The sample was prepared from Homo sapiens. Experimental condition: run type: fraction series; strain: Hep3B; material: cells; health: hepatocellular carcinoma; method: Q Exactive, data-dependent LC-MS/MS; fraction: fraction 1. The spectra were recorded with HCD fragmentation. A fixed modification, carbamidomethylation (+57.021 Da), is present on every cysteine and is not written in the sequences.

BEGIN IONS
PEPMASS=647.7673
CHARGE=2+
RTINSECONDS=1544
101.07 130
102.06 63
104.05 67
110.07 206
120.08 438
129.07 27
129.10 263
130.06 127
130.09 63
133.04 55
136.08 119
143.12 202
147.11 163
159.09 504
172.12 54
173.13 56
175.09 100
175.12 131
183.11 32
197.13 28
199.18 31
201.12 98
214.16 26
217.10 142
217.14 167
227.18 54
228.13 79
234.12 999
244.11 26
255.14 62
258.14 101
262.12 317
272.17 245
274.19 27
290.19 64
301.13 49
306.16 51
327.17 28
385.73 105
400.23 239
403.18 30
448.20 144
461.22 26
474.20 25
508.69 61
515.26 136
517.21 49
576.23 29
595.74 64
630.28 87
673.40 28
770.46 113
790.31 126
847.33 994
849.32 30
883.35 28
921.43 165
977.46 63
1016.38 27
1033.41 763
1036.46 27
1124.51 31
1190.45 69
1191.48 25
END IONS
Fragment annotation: y(1) +R = 175.12 | y(2) +P = 272.17 | y(3) +Q = 400.23 | y(4) +D = 515.26 | y(5) +D = 630.28 | y(6) +C = 790.31 | y(7) +G = 847.33 | y(8) +W = 1033.41 | y(8)++ = 517.21 | b(2) +NF = 262.12 | b(3) +W = 448.20 | y(2)-NH3 = 255.14 | y(8)-NH3 = 1016.38 | y(8)-NH3++ = 508.69 | b(2)-H2O = 244.11 | a(2) = 234.12 | imm Q = 101.07 | imm F = 120.08 | imm C(cam) = 133.04 | imm W = 159.09
Assignment: NFWGCDDQPR
Reliability: 0.99
Also possible: none close
Modified residues: only the fixed ones
Calculated monoisotopic mass: 1293.5197 Da
Precursor mass error: +0.3 ppm
Cleavages seen: 8 of 9
Protein's organism: Homo sapiens
Residues whose order the peaks leave open: N1-F2